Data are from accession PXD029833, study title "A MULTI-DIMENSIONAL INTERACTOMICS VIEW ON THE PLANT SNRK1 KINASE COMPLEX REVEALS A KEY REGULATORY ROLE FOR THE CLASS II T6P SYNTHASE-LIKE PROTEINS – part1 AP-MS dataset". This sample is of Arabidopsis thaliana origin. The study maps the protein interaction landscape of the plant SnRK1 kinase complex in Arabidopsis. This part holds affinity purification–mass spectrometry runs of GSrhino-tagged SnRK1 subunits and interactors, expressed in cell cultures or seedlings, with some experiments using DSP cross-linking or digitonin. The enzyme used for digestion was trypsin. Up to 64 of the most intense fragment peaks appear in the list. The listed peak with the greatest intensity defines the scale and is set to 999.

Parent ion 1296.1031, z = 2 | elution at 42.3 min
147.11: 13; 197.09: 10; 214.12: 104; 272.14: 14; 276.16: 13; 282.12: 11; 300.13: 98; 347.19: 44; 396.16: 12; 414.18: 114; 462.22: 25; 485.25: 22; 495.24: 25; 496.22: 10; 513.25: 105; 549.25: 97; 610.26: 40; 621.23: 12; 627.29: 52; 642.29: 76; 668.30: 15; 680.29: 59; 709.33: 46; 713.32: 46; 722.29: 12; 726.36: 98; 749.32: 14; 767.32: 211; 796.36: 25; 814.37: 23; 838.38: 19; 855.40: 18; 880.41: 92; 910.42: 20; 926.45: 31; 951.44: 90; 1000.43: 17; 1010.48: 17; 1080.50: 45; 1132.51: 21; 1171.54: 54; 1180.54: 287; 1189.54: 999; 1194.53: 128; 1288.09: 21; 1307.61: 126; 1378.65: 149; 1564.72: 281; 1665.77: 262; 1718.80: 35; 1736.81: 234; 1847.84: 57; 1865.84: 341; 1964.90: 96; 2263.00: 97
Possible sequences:
  VNPW(+15.99)NVEATGEALNEALSMSDAEK [70%]
  VNP(+15.99)WNVEATGEALNEALSMSDAEK [5%]
  another sequence or form [25%]
The fragments leave the site open.
Fragment annotation under the best match:
147.11	y1
197.09	b2-NH3
214.12	b2
272.14	internal PW(+15.99)-CO
276.16	y2
300.13	internal PW(+15.99)
347.19	y3
414.18	internal NPW(+15.99)
462.22	y4
485.25	a4
495.24	b4-H2O
496.22	b4-NH3
513.25	b4
549.25	y5
610.26	b5-NH3
627.29	b5
642.29	internal PW(+15.99)NVE
680.29	y6
709.33	b6-NH3
713.32	internal PW(+15.99)NVEA
726.36	b6
749.32	y7-H2O
767.32	y7
838.38	b7-NH3
855.40	b7
880.41	y8
926.45	b8
951.44	y9
1080.50	y10
1132.51	y21-NH3++
1180.54	y22-H2O++
1189.54	y22++
1194.53	y11
1307.61	y12
1378.65	y13
1564.72	y15
1665.77	y16
1718.80	y17-H2O
1736.81	y17
1847.84	y18-H2O
1865.84	y18
1964.90	y19
2263.00	y21-H2O